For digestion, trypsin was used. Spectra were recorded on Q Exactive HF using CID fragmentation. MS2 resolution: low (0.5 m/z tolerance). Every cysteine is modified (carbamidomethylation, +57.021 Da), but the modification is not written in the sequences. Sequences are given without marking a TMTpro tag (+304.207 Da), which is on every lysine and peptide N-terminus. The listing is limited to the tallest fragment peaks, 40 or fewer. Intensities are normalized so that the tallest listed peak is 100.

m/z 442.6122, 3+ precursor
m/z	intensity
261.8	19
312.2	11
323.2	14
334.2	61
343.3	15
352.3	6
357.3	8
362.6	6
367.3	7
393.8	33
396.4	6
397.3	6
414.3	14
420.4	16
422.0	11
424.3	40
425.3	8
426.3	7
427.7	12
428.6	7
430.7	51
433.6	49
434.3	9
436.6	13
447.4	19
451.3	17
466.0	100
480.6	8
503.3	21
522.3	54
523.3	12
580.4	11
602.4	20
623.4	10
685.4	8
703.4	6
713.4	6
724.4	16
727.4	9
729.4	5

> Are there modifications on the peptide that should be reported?
None.

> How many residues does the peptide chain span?
Peptide length = 9 residues.

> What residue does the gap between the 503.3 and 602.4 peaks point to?
The interval measures 99.1 and matches valine (V), residue mass 99.1.

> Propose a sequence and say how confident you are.
VVVTTPLHR [secure, 99%]

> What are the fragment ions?
* 261.8 = y4++
* 312.2 = y2 or y5++
* 343.3 = b4-H2O++
* 352.3 = b4++
* 362.6 = y6++
* 393.8 = b5-H2O++
* 436.6 = parent-H2O+++
* 451.3 = b6++
* 503.3 = b2
* 522.3 = y4
* 523.3 = y4 iso1
* 602.4 = b3
* 623.4 = y5
* 685.4 = b4-H2O
* 703.4 = b4
* 724.4 = y6

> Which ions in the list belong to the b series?
b2, b3, b4 and b6.

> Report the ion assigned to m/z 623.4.
For m/z 623.4, the assignment is y5: the last 5 residues (TPLHR), charge 1+.